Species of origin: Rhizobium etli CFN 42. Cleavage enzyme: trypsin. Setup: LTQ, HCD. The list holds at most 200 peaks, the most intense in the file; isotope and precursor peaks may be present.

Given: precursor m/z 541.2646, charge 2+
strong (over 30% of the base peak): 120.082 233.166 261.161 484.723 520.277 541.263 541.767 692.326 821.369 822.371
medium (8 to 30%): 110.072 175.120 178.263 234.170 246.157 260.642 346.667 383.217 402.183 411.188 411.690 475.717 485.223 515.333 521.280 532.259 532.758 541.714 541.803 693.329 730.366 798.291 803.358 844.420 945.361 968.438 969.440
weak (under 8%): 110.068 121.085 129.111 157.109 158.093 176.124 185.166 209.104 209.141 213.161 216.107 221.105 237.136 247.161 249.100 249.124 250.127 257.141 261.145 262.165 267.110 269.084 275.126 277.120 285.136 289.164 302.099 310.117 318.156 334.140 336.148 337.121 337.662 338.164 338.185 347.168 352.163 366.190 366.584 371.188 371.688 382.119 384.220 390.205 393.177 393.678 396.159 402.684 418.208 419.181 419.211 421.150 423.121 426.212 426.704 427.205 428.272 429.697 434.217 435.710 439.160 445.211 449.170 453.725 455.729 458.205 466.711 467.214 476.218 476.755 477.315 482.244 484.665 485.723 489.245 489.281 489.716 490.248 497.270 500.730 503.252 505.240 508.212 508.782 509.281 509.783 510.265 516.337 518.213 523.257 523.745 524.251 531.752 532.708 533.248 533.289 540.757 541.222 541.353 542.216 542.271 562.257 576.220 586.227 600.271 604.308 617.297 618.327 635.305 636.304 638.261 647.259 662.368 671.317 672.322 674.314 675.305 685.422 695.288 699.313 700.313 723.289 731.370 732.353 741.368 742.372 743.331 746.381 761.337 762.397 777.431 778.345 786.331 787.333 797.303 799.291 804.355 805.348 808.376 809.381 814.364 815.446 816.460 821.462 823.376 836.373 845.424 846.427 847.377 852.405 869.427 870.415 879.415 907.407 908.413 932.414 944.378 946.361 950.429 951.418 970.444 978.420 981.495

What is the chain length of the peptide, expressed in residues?
Number of residues: 9.

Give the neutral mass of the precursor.
Applying (m/z − 1.00728) × 2 yields 1080.515 Da.

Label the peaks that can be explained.
y1: 175.120
y2: 246.157
y3: 383.217
y4: 520.277
y4^2: 260.642
y5: 635.305
y5^2: 318.156
y6: 692.326
y6^2: 346.667
y7: 821.369
y7^2: 411.188
y8: 968.438
y8^2: 484.723
b2: 261.161
b3: 390.205
b5: 562.257
b6: 699.313
b7: 836.373
b8: 907.407
y1-18: 157.109
y1-17: 158.093
y3-17: 366.190
y4-17: 503.252
y5-18: 617.297
y6-18: 674.314
y6-17: 675.305
y6-18^2: 337.662
y7-18: 803.358
y7-18^2: 402.183
y8-18: 950.429
y8-17: 951.418
y8-18^2: 475.717
a2: 233.166
a6: 671.317
a7: 808.376
a8: 879.415
parent-18^2: 532.259
parent^2: 541.263
int(HA): 209.104
int(FE-28): 249.124
int(HH): 275.126
int(FE): 277.120
int(EGD): 302.099
int(GDH): 310.117
int(FEG): 334.140
int(EGDH): 439.160
int(FEGD): 449.170
imm(H): 110.072
imm(F): 120.082
imm(F)+i: 121.085
y1+i: 176.124
a2+i: 234.170
y2+i: 247.161
int(FE-28)+i: 250.127
y4^2+i: 261.145
b2+i: 262.165
y6-18^2+i: 338.164
y6^2+i: 347.168
y3+i: 384.220
y7-18^2+i: 402.684
y7^2+i: 411.690
y8-18^2+i: 476.218
y8^2+i: 485.223
y8^2+2i: 485.723
y4+i: 521.280
parent-18^2+i: 532.758
parent^2+i: 541.767
parent^2+2i: 542.271
y5+i: 636.304
a6+i: 672.322
y6+i: 693.329
b6+i: 700.313
y7-18+i: 804.355
a7+i: 809.381
y7+i: 822.371
y7+2i: 823.376
b8+i: 908.413
y8+i: 969.440
y8+2i: 970.444

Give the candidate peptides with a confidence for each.
LFEGDHHAR (99%)

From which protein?
Ribosomal RNA large subunit methyltransferase J (rlmJ, Q2KA50), residues 132 to 140.

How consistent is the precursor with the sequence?
Error +4.2 ppm vs. calculated m/z 541.2623.